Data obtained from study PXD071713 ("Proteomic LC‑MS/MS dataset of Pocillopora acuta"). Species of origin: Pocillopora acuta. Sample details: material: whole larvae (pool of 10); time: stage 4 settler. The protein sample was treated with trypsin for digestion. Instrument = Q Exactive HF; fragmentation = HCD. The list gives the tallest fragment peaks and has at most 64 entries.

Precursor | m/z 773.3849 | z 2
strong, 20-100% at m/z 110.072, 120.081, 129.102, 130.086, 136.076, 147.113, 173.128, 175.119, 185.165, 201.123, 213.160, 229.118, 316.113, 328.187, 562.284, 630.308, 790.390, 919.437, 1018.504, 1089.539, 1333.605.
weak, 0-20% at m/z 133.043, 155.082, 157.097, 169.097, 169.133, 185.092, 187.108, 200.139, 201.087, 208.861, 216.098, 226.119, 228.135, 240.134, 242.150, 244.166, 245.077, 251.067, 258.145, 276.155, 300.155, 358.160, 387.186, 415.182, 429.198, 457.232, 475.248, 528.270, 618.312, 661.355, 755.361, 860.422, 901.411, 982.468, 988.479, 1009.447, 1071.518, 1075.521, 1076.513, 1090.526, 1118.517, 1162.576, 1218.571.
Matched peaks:
147.113 y1
276.155 y2
475.248 y4
562.284 y5
661.355 y6
790.390 y7
919.437 y8
1018.504 y9
1089.539 y10
1218.571 y11
1333.605 y12
213.160 b2
328.187 b3
457.232 b4
528.270 b5
1071.518 b10
129.102 y1-H2O
130.086 y1-NH3
258.145 y2-H2O
387.186 y3-NH3
185.165 a2
300.155 internal EAV
316.113 internal DEA
358.160 internal LDE
415.182 internal DEAV
429.198 internal LDEA
Suggested sequence: VLDEAVEEVSAQEK
Reliability: firm, 99%
Modified residues: none | Theoretical neutral mass: 1544.7570 Da | Error: -1.1 ppm | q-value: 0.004 | Observed mass: 1544.755 Da